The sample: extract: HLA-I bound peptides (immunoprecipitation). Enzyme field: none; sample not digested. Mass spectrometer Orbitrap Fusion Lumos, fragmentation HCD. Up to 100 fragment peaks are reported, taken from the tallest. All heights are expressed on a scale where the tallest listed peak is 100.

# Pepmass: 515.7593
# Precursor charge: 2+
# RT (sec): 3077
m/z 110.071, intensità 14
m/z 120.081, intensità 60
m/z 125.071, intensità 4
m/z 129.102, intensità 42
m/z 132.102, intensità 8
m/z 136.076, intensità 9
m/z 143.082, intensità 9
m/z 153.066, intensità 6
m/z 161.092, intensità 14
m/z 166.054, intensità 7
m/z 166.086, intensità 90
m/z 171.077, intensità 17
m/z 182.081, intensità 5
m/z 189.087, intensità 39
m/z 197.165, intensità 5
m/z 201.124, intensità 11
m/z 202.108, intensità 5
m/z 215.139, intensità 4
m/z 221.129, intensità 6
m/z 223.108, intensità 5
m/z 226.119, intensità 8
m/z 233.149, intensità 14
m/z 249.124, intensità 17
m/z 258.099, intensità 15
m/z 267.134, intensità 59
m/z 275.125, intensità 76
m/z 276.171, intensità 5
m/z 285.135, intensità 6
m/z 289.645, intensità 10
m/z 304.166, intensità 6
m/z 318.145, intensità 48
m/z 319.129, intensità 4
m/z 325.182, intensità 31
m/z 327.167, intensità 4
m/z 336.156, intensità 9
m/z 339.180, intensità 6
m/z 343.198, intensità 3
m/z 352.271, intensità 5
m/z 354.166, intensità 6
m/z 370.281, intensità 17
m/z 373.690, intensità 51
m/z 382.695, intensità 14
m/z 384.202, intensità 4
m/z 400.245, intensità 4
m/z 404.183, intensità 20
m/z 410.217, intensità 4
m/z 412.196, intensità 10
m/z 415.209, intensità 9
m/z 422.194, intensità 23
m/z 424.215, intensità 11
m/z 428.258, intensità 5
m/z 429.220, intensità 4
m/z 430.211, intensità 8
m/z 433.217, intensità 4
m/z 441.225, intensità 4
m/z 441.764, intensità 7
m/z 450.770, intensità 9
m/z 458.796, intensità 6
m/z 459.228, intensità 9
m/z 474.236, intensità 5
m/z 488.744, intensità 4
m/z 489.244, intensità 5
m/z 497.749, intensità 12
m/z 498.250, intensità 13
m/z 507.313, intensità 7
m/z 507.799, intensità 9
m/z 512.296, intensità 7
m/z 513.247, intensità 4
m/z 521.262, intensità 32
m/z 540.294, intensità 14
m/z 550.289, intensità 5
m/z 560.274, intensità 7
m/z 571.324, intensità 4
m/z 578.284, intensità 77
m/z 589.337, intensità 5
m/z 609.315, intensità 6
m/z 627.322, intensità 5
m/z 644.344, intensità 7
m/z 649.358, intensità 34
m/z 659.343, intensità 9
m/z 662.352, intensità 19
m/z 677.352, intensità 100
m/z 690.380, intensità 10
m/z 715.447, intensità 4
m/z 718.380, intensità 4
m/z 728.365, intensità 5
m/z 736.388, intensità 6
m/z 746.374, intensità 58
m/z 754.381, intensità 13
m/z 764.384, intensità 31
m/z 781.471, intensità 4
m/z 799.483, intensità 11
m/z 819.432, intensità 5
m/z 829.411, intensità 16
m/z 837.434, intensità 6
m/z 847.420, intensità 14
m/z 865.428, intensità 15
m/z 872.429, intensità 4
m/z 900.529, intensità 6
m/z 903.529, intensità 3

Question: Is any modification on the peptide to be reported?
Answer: No modifications to list.

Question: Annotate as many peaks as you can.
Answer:
y1 +F	166.086
y2 +T	267.134
y3 +S	354.166
b2 +HH	275.125
b3 +F	422.194
b4 +V	521.262
b5 +G	578.284
b5^2	289.645
b6 +V	677.352
b6^2	339.180
b7 +S	764.384
b7^2	382.695
b8 +T	865.428
b8^2	433.217
y2-H2O	249.124
y3-H2O	336.156
b3-H2O	404.183
b5-H2O	560.274
b6-H2O	659.343
b7-H2O	746.374
b7-H2O^2	373.690
b8-H2O	847.420
b8-H2O^2	424.215
a5	550.289
a6	649.358
a7	736.388
a8	837.434
internal-ST-CO	161.092
internal-ST-H2O	171.077
internal-ST	189.087
internal-HF	285.135
internal-FVG	304.166
internal-VGVS	343.198
internal-HFV	384.202
internal-HFVG	441.225
immonium H	110.071
immonium F	120.081

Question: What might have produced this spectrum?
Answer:
- HHFVGVSTF (confidence 99%)

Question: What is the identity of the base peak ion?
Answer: The identity of the m/z 677.352 peak is b6: the first 6 residues (HHFVGV), charge 1+.